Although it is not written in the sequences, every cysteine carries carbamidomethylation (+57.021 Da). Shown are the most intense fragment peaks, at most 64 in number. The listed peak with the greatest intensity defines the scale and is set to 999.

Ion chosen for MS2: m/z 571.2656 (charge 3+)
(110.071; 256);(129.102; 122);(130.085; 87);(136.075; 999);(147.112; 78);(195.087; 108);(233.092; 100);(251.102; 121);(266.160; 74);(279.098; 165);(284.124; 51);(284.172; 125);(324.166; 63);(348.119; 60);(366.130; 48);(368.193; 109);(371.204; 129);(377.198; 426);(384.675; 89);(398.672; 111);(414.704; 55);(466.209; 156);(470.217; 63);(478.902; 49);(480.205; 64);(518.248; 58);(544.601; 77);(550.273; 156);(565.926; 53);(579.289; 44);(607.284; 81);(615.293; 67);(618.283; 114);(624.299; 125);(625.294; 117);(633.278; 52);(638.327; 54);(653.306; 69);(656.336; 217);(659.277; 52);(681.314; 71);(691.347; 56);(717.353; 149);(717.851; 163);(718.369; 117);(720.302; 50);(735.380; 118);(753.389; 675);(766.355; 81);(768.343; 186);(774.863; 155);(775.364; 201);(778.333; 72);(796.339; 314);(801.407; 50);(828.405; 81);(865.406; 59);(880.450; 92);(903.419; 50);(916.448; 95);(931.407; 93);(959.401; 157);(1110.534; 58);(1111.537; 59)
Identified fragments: 110.07 is imm(H), 129.10 is y1-H2O, 130.09 is y1-NH3, 136.08 is imm(Y), 147.11 is y1, 195.09 is int. HG, 251.10 is a2, 266.16 is y2-H2O, 279.10 is b2, 284.12 is int. PGE, 284.17 is y2, 324.17 is int. SVH, 348.12 is b3-H2O, 366.13 is b3, 368.19 is y7-H2O²⁺, 371.20 is y3, 377.20 is y7²⁺, 398.67 is b7²⁺, 480.21 is b8²⁺, 607.28 is int. PGEVSH, 615.29 is y11-H2O²⁺, 624.30 is y11²⁺, 638.33 is y6-H2O, 656.34 is y6, 659.28 is b6, 717.35 is y13²⁺, 717.85 is y13²⁺+i, 735.38 is y7-H2O, 753.39 is y7, 766.36 is y14-NH3²⁺, 768.34 is a7, 774.86 is y14²⁺, 775.36 is y14²⁺+i, 778.33 is b7-H2O, 796.34 is b7, 916.45 is y8, 931.41 is a8, 959.40 is b8, 1110.53 is y10, 1111.54 is y10+i
Likeliest peptide: YDSVHGHYPGEVSHK
Estimated probability: 0.99
Lower-ranked matches: none in contention
Chemical formula: C76H106N22O24 | Calculated mass: 1710.7750 Da | Precursor mass error: -0.0 ppm | Intensity explained: 77% | Bond coverage: 12 of 14 | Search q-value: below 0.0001 | Order not shown by the fragments: G10-V12

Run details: This one is from Toxoplasma gondii ME49. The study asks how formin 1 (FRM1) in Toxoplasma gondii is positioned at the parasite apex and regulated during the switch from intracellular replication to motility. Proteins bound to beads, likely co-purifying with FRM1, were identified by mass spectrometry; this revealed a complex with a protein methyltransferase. Experimental condition: strain: ME49; extract: in-gel tryptic digest. Protease: trypsin. These spectra were measured on Orbitrap Eclipse.